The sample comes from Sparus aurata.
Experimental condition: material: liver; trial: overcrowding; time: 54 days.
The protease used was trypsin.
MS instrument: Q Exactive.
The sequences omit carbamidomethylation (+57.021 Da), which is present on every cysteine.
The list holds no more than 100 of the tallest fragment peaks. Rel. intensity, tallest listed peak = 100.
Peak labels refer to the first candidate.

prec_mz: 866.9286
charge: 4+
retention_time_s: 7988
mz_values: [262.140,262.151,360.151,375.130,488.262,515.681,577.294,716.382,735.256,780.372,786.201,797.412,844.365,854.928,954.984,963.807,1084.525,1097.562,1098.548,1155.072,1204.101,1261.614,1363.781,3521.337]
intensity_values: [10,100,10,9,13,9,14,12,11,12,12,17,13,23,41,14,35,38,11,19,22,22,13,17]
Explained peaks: 262.151 = y(2), 488.262 = y(8)²⁺, 797.412 = y(13)²⁺, 854.928 = y(14)²⁺, 954.984 = y(16)²⁺, 1204.101 = y(21)²⁺, 1261.614 = y(22)²⁺, 577.294 = b(5), 360.151 = y(3)-NH3
Shortlist:
1) TITNFASAHDVDGNLSIDYLLNDRLESIDSR (prob. 90%)
Elemental formula: C148H234N42O54
Theoretical neutral mass: 3463.6856 Da
Bond coverage: 8 of 30
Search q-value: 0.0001
Organism: Sparus aurata
Precursor neutral mass: 3463.685 Da